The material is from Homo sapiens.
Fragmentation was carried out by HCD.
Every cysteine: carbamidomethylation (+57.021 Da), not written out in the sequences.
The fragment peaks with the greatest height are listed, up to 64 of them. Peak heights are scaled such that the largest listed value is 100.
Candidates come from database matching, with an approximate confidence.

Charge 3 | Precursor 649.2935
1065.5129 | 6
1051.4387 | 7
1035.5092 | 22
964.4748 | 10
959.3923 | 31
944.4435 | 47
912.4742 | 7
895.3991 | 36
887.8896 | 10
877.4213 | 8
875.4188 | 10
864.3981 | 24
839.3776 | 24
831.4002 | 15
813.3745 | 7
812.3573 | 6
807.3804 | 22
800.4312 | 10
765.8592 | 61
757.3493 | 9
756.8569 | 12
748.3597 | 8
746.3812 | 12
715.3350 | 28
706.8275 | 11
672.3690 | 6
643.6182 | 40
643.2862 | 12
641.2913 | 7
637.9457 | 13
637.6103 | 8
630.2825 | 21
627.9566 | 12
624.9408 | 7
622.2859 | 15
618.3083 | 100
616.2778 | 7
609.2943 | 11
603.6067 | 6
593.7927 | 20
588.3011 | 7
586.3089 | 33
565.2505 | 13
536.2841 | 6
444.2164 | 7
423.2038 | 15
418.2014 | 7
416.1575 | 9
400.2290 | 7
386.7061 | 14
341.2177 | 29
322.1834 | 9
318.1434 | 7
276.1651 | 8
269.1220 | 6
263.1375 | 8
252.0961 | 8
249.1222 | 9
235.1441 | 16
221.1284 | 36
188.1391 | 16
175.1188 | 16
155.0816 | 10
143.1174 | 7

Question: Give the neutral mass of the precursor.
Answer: First m/z − 1.00728, then × 3: 1944.859 Da.

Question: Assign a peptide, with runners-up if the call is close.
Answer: GPNM(ox)TENGLEDESRPQR
ID confidence: 99%

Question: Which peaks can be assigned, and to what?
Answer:
175.1188	y1 +R
400.2290	y3 +PQ
322.1834	y5^2+ +SR
386.7061	y6^2+ +E
444.2164	y7^2+ +D
593.7927	y10^2+ +GLE
715.3350	y12^2+ +EN
765.8592	y13^2+ +T
839.3776	y14^2+ +M(ox)
630.2825	y16^3+ +PN
155.0816	b2 +GP
269.1220	b3 +N
416.1575	b4 +M(ox)
706.8275	y12-NH3^2+
756.8569	y13-H2O^2+
757.3493	y13-NH3^2+
807.3804	y14-CH4SO^2+
887.8896	y15-NH3^2+
252.0961	b3-NH3
627.9566	precursor-CH4SO^3+
643.2862	precursor-H2O^3+
643.6182	precursor-NH3^3+